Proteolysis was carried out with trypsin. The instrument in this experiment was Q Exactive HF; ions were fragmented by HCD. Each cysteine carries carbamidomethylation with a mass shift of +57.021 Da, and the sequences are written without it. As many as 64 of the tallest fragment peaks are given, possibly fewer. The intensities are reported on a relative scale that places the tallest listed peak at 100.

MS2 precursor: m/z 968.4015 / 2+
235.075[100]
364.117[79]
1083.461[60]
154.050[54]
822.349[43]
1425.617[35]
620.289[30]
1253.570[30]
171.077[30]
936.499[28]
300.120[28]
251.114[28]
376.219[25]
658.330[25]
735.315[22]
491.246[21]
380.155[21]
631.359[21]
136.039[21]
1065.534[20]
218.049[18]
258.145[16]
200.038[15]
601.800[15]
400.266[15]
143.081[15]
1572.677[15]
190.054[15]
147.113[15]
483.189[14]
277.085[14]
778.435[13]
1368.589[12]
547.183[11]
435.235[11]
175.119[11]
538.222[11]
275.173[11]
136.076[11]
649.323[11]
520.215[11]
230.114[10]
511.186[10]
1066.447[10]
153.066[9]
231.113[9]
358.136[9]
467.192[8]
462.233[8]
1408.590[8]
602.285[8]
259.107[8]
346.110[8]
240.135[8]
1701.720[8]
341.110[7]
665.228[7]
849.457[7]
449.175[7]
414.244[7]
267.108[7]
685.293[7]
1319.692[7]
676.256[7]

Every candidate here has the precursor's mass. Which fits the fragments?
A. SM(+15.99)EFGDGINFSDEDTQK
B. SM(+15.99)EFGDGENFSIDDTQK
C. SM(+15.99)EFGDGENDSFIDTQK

A
Ion matches (b and y): 16 for A, 12 for B and 12 for C.

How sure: 99%
Peak identities:
147.113	y1+
171.077	b2-CH4SO+
230.114	int(TQ)
235.075	b2+
258.145	y2-NH3+
275.173	y2+
277.085	int(M(+15.99)E)
300.120	b3-CH4SO+
346.110	b3-H2O+
364.117	b3+
376.219	y3+
462.233	int(INFS)
483.189	a4+
491.246	y4+
511.186	b4+
620.289	y5+
665.228	b6-H2O+
676.256	b7-CH4SO+
735.315	y6+
822.349	y7+
1083.461	y9+
1253.570	y11+
1368.589	y12+
1408.590	y13-NH3+
1425.617	y13+
1572.677	y14+
1701.720	y15+